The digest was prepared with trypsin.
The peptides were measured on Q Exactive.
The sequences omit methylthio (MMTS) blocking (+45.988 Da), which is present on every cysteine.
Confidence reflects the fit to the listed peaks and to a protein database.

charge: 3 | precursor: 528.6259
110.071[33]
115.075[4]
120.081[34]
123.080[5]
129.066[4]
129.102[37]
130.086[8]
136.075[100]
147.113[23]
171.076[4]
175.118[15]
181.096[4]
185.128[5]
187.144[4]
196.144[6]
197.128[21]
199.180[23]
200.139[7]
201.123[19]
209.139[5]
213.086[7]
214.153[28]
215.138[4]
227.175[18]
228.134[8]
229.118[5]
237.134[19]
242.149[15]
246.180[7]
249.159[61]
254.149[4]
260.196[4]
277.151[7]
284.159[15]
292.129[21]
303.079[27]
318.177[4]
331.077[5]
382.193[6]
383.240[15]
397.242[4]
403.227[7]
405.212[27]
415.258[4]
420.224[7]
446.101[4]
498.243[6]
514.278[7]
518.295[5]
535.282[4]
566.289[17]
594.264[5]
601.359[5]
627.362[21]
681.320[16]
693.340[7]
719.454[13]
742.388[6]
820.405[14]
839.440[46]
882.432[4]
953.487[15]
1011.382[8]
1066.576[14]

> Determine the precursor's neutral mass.
Subtract 1.00728 from the m/z and multiply the result by 3: 1582.856 Da.

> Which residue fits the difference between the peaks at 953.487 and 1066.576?
Observed 113.089, residue mass 113.084, matched to leucine or isoleucine (L/I).

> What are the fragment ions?
147.113: y_1 +K | 246.180: y_2 +V | 383.240: y_3 +H | 514.278: y_4 +M | 627.362: y_5 +L | 742.388: y_6 +D | 839.440: y_7 +P | 420.224: y_7++ | 953.487: y_8 +N | 1066.576: y_9 +I | 277.151: b_2 +LY | 405.212: b_3 +Q | 518.295: b_4 +I | 129.102: y_1-H2O | 130.086: y_1-NH3 | 249.159: a_2 | 199.180: int. II-CO | 200.139: int. IN-CO | 201.123: int. DL-CO | 209.139: int. HV-CO | 213.086: int. PD | 214.153: int. QI-CO | 227.175: int. II | 228.134: int. IN | 229.118: int. DL | 237.134: int. HV | 242.149: int. QI | 292.129: int. YQ | 382.193: int. LMH | 594.264: int. PDLMH | 693.340: int. PDLMHV | 110.071: imm(H) | 136.075: imm(Y)

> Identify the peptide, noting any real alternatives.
{"LYQIINPDLMHVK": "99%"}

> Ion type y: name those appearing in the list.
y1, y2, y3, y4, y5, y6, y7, y8 and y9.

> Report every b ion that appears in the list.
b2, b3 and b4.

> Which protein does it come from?
Nucleolar complex protein 4 (NOC4, Q06512), residues 341 to 353.